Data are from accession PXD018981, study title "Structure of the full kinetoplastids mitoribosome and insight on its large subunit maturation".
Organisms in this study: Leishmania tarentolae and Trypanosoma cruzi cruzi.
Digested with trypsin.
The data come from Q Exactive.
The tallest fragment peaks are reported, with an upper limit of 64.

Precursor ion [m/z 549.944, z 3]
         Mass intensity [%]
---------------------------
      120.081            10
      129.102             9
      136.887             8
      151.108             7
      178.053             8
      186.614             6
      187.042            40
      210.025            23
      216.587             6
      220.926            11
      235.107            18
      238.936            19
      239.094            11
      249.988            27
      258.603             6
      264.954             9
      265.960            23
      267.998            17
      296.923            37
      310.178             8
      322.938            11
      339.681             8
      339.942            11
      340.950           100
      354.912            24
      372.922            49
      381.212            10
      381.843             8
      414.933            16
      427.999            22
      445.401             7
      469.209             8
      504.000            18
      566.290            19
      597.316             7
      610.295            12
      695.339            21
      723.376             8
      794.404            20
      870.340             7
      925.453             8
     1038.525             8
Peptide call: GNTSHIIMVEGQAYK (confidence 99%)
Modifications: none
Theoretical neutral mass: 1646.8086 Da
Backbone bonds with an ion: 7 of 14
Neutral mass: 1646.810 Da
Order taken from the database: G1-I6, G11-Q12, Y14-K15
Fragment assignments: 310.178 is y2, 381.212 is y3, 566.290 is y5, 695.339 is y6, 794.404 is y7, 925.453 is y8, 1038.525 is y9, 610.295 is b6, 723.376 is b7, 129.102 is y1-H2O